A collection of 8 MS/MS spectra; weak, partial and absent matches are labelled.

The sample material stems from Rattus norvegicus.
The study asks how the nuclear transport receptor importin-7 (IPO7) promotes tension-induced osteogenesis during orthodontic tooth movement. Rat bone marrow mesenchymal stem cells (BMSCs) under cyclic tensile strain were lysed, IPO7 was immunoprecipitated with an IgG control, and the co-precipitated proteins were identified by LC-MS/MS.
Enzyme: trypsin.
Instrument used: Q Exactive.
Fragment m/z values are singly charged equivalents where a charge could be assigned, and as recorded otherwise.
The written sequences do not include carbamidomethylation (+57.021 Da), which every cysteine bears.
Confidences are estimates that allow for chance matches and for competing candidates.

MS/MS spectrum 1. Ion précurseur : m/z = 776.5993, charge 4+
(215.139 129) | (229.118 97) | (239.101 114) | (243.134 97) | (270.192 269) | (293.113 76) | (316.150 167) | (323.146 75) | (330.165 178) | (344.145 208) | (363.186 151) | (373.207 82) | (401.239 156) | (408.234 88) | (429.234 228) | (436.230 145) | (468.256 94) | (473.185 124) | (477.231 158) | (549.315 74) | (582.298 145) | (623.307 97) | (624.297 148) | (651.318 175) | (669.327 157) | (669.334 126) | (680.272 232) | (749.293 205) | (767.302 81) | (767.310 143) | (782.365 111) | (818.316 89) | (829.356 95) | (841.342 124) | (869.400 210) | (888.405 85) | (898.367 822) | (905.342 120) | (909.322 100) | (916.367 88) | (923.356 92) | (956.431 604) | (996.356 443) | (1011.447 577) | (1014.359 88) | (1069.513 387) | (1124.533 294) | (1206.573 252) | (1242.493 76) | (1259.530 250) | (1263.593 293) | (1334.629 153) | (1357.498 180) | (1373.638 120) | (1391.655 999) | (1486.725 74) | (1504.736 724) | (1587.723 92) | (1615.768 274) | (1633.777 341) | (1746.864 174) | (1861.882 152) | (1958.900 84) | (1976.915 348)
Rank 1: RLS[Phospho]ENSCSLDDLEIGAGHLSSSAFNSEK [0.98]
Bonds covered: 20 of 27
Residues the ladder does not order: R1-L2, S3-N5, C7-S8, S22-A23, S26-K28
Matched peaks: 363.186 = y3+ | 477.231 = y4+ | 624.297 = y5+ | 782.365 = y7+ | 869.400 = y8+ | 956.431 = y9+ | 1069.513 = y10+ | 1206.573 = y11+ | 1263.593 = y12+ | 1334.629 = y13+ | 1391.655 = y14+ | 1504.736 = y15+ | 1633.777 = y16+ | 1746.864 = y17+ | 1861.882 = y18+ | 1976.915 = y19+ | 270.192 = b2+ | 680.272 = b5+ | 767.310 = b6+ | 1014.359 = b8+ | 1242.493 = b10+ | 1357.498 = b11+ | 1373.638 = y14-H2O+ | 1486.725 = y15-H2O+ | 1615.768 = y16-H2O+ | 1958.900 = y19-H2O+ | 468.256 = b4-H3PO4+ | 582.298 = b5-H3PO4+ | 669.334 = b6-H3PO4+ | 749.293 = b6-H2O+ | 829.356 = b7-H3PO4+ | 909.322 = b7-H2O+ | 996.356 = b8-H2O+ | 1259.530 = b11-H3PO4+ | 215.139 = internal LE-CO | 229.118 = internal LD | 243.134 = internal LE | 316.150 = internal SLD | 323.146 = internal GAGH | 344.145 = internal LDD | 473.185 = internal DDLE

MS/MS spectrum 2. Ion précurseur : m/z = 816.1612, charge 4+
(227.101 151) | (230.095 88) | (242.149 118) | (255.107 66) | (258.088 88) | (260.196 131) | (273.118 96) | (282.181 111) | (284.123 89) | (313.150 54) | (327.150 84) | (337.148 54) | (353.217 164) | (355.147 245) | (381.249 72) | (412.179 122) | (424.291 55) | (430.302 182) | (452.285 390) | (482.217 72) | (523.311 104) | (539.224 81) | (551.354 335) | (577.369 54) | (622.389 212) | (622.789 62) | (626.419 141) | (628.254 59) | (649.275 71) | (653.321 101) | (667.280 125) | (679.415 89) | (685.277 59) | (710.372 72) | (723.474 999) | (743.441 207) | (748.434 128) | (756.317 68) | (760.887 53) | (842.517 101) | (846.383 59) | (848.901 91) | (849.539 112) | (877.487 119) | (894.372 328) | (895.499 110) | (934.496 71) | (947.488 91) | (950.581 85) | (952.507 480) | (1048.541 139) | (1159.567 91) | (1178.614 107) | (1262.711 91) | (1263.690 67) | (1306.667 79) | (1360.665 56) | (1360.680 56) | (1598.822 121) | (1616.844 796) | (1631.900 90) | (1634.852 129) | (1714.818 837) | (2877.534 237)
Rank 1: VPLAAVAGSEGPEQLQPPCPSQTGS[Phospho]PPVGLIK [0.95]
Bonds covered: 15 of 31
Residues the ladder does not order: V1-A4, S9-G11, P12-Q14, L15-Q16, P17-C19, P20-Q22, G24-S25, P27-V28, G29-L30, I31-K32
Matched peaks: 260.196 = y2+ | 430.302 = y4+ | 626.419 = y6+ | 723.474 = y7+ | 947.488 = y9+ | 1048.541 = y10+ | 1360.680 = y13+ | 1714.818 = y16+ | 381.249 = b4+ | 452.285 = b5+ | 551.354 = b6+ | 622.389 = b7+ | 679.415 = b8+ | 952.507 = b11+ | 1306.667 = b14+ | 1159.567 = y11-NH3+ | 1262.711 = y13-H3PO4+ | 1616.844 = y16-H3PO4+ | 848.901 = y16-H2O++ | 748.434 = b9-H2O+ | 934.496 = b11-H2O+ | 424.291 = a5+ | 227.101 = internal PE | 230.095 = internal PC-CO | 242.149 = internal QL | 258.088 = internal PC | 282.181 = internal PLA | 284.123 = internal EGP | 313.150 = internal PSQ | 353.217 = internal PLAA | 412.179 = internal GPEQ | 539.224 = internal PPCPS | 577.369 = internal PPVGLI | 667.280 = internal PPCPSQ

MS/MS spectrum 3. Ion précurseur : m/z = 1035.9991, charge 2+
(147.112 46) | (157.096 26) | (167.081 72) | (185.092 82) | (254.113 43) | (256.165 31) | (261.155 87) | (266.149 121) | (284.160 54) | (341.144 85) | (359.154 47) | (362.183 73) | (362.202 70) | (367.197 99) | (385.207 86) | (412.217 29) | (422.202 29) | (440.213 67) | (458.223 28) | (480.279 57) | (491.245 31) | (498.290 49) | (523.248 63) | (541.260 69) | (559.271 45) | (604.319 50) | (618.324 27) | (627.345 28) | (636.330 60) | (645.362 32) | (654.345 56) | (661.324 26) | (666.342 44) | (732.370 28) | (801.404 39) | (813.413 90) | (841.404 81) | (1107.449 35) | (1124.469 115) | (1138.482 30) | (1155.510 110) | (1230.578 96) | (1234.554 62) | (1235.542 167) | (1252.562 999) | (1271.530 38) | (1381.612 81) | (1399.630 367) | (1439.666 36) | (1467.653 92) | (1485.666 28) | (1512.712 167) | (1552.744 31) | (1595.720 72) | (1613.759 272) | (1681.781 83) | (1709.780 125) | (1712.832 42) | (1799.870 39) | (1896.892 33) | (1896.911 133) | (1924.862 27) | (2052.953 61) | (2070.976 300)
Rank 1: SSPSVTLFPPSSEELETNK with a sodium ion in place of a proton (+21.982 Da) (unlocalised) [0.90]
Matched peaks: 147.112 = y1+ | 261.155 = y2+ | 362.202 = y3+ | 491.245 = y4+ | 1155.510 = y10+ | 1252.562 = y11+ | 1399.630 = y12+ | 1512.712 = y13+ | 1613.759 = y14+ | 1712.832 = y15+ | 1799.870 = y16+ | 1896.911 = y17+ | 359.154 = b4+ | 458.223 = b5+ | 559.271 = b6+ | 1467.653 = b14+ | 1709.780 = b16+ | 1924.862 = b18+ | 1138.482 = y10-NH3+ | 1234.554 = y11-H2O+ | 1235.542 = y11-NH3+ | 1381.612 = y12-H2O+ | 254.113 = b3-H2O+ | 341.144 = b4-H2O+ | 440.213 = b5-H2O+ | 541.260 = b6-H2O+ | 654.345 = b7-H2O+ | 801.404 = b8-H2O+ | 1439.666 = a14+ | 1681.781 = a16+ | 2070.976 = p+ | 157.096 = internal SP-CO | 167.081 = internal SP-H2O | 185.092 = internal SP | 266.149 = internal PSV-H2O | 284.160 = internal PSV | 385.207 = internal PSVT | 498.290 = internal PSVTL | 645.362 = internal PSVTLF

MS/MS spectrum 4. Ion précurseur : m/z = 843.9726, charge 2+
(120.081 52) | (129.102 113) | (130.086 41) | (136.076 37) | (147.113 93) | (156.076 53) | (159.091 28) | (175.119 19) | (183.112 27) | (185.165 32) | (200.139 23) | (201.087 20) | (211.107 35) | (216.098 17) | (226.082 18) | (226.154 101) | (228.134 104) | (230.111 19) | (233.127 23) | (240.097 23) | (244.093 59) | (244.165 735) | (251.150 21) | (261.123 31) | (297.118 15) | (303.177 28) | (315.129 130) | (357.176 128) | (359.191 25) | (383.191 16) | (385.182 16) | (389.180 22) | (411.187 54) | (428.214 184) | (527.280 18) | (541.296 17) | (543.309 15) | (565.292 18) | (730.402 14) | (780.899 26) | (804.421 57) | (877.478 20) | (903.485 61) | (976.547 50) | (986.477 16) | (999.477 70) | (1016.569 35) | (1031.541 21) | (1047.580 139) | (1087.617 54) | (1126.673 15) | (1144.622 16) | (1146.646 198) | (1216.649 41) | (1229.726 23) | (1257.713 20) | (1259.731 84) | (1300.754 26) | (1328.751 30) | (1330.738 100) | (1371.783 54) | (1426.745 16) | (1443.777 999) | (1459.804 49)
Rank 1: no peptide assigned

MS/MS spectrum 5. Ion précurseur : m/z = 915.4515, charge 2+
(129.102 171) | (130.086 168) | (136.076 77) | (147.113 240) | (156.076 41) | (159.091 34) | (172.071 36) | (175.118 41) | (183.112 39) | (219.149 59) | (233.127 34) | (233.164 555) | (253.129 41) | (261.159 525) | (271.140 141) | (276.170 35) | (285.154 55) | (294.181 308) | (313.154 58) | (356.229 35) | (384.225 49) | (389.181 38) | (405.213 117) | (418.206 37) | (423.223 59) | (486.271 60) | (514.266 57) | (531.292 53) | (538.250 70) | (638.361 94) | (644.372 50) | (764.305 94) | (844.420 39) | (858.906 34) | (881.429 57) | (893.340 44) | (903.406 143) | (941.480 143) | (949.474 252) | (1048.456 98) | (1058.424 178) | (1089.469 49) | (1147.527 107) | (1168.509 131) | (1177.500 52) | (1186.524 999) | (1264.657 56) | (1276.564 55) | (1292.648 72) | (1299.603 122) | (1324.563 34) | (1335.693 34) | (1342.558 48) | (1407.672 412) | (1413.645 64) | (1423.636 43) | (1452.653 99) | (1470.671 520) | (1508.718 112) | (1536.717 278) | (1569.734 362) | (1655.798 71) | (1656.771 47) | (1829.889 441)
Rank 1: LFVGNLPADITEDEFK and a sodium ion in place of a proton (+21.982 Da), position not fixed by the fragments [0.90]
Matched peaks: 147.113 = y1+ | 294.181 = y2+ | 423.223 = y3+ | 538.250 = y4+ | 881.429 = y7+ | 1089.469 = y9+ | 1186.524 = y10+ | 1299.603 = y11+ | 1413.645 = y12+ | 1470.671 = y13+ | 1569.734 = y14+ | 858.906 = y15++ | 261.159 = b2+ | 531.292 = b5+ | 644.372 = b6+ | 949.474 = b9+ | 1292.648 = b12+ | 1407.672 = b13+ | 1536.717 = b14+ | 129.102 = y1-H2O+ | 130.086 = y1-NH3+ | 276.170 = y2-H2O+ | 405.213 = y3-H2O+ | 1168.509 = y10-H2O+ | 1452.653 = y13-H2O+ | 514.266 = b5-NH3+ | 233.164 = a2+ | 1264.657 = a12+ | 1508.718 = a14+ | 1829.889 = p+ | 172.071 = internal GN | 271.140 = internal VGN | 285.154 = internal GNL | 384.225 = internal VGNL | 418.206 = internal FVGN

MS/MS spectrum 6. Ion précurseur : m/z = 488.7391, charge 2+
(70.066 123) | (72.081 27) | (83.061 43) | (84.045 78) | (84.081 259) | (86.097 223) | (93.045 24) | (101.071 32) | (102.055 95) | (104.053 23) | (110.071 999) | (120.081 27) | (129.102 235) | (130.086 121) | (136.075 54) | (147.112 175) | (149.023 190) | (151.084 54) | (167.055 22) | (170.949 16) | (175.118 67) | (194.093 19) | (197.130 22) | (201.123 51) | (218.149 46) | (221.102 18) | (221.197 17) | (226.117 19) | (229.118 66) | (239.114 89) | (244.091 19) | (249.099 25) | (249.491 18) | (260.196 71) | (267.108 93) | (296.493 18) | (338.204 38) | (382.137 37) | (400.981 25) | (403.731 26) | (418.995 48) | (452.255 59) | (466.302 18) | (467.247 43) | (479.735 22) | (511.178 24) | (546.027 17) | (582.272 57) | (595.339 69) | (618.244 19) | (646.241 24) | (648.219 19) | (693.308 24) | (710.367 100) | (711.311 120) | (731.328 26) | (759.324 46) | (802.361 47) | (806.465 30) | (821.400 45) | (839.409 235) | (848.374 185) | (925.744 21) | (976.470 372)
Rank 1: no peptide assigned

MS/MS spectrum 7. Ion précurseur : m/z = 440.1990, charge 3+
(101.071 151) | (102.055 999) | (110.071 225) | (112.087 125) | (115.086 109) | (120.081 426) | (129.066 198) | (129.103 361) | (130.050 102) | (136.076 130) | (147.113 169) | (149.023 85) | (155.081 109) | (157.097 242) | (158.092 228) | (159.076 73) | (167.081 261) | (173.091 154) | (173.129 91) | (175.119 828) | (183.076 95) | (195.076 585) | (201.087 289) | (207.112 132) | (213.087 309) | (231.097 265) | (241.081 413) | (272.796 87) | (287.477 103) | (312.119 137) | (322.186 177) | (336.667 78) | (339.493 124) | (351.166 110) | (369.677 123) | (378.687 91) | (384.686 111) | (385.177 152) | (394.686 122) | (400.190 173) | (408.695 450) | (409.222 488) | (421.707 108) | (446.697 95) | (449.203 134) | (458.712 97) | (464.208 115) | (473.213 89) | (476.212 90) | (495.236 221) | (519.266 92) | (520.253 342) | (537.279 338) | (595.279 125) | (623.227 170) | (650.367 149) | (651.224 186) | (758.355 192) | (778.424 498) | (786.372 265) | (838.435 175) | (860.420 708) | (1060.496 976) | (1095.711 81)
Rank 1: EEAESTLQSFR plus a sodium ion in place of a proton (+21.982 Da), site not determined [0.90]
Matched peaks: 175.119 = y1+ | 322.186 = y2+ | 409.222 = y3+ | 537.279 = y4+ | 650.367 = y5+ | 838.435 = y7+ | 495.236 = y8++ | 1060.496 = y9+ | 595.279 = y10++ | 158.092 = y1-NH3+ | 519.266 = y4-H2O+ | 520.253 = y4-NH3+ | 241.081 = b2-H2O+ | 312.119 = b3-H2O+ | 651.224 = b6-H2O+ | 102.055 = a1+ | 231.097 = a2+ | 173.091 = internal EA-CO | 183.076 = internal EA-H2O | 201.087 = internal EA | 101.071 = imm(Q) | 112.087 = imm(R-NH3) | 120.081 = imm(F)

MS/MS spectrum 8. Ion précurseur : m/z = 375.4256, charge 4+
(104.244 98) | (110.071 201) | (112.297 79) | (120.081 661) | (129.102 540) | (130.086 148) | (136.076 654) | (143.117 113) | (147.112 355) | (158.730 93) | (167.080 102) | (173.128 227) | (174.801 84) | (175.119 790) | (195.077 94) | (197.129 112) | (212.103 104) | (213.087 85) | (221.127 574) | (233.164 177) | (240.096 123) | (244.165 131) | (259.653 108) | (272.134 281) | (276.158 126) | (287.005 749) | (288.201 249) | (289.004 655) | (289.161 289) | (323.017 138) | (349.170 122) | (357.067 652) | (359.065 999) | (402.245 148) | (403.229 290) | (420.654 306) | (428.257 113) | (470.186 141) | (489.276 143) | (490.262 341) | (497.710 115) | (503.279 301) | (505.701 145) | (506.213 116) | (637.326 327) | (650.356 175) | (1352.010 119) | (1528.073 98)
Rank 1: KATDAEADVASLNR plus a calcium ion in place of two protons (+37.947 Da), site not determined [0.40]
Matched peaks: 175.119 = y1+ | 289.161 = y2+ | 402.245 = y3+ | 489.276 = y4+ | 420.654 = b8++ | 470.186 = b9++ | 505.701 = b10++ | 272.134 = y2-NH3+